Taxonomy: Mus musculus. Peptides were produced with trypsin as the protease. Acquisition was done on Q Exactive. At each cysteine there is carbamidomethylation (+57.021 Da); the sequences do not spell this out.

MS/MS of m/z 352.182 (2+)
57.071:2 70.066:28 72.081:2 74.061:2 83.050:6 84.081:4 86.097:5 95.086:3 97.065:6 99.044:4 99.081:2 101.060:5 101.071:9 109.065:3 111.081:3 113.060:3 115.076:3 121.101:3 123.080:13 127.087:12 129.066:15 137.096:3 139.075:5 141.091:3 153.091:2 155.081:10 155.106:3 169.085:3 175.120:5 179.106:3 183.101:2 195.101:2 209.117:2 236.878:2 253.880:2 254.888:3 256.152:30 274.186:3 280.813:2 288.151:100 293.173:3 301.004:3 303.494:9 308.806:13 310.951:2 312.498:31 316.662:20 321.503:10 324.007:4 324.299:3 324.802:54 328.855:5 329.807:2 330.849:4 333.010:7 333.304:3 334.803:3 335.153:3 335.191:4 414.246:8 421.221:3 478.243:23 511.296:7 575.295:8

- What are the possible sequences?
  AGPGM(+15.99)VR
Match confidence: 99%

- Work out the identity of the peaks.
  288.15 -> y5^2, 256.15 -> y5-CH4SO^2, 70.07 -> P immonium, 478.24 -> y4, 316.66 -> y6^2, 129.07 -> b2, 101.07 -> a2, 414.25 -> y4-CH4SO, 575.30 -> y5, 511.30 -> y5-CH4SO, 175.12 -> y1, 421.22 -> y3, 274.19 -> y2, 72.08 -> V immonium

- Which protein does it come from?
  Microtubule-associated protein RP/EB family member 1 (Mapre1, Q61166), residues 175 to 181.

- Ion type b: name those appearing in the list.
  b2.